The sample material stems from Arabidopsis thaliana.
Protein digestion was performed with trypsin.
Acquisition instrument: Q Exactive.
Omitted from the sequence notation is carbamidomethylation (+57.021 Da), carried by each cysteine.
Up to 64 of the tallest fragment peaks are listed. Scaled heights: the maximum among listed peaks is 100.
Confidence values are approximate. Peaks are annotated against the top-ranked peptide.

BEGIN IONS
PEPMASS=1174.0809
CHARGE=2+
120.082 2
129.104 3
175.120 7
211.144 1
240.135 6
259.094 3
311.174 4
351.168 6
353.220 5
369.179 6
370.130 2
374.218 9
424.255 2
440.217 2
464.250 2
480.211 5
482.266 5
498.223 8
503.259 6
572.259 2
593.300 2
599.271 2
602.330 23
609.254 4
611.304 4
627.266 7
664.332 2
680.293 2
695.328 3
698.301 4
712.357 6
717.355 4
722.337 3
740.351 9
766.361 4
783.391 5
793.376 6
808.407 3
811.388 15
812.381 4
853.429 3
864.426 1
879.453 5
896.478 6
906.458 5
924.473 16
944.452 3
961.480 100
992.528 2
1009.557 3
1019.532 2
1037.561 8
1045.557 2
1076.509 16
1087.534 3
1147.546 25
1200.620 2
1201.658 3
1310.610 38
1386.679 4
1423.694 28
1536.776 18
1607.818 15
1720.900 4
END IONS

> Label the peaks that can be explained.
120.082 = imm(F); 175.120 = y1; 240.135 = b2; 259.094 = internal EE; 351.168 = b3-H2O; 369.179 = b3; 374.218 = y3; 480.211 = b4-H2O; 498.223 = b4; 503.259 = y4; 599.271 = a5; 602.330 = y5; 609.254 = b5-H2O; 627.266 = b5; 712.357 = y12++; 717.355 = y6; 722.337 = b6-H2O; 740.351 = b6; 783.391 = a7; 793.376 = b7-H2O; 811.388 = b7; 864.426 = y7; 896.478 = a8; 906.458 = b8-H2O; 924.473 = b8; 944.452 = y8-NH3; 961.480 = y8; 1009.557 = a9; 1037.561 = b9; 1076.509 = y9; 1147.546 = y10; 1200.620 = b10; 1310.610 = y11; 1386.679 = b12; 1423.694 = y12; 1536.776 = y13; 1607.818 = y14; 1720.900 = y15

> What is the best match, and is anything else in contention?
1. [Gln->pyro-Glu]-QKEEELALLYADPFDVEAQR, secure

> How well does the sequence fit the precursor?
Taking 1174.0763 as the calculated m/z, the error equals +4.0 ppm.

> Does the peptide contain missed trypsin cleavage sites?
1 in total, after K2.

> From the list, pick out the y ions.
y1, y3, y4, y5, y6, y7, y8, y9, y10, y11, y12, y13, y14 and y15.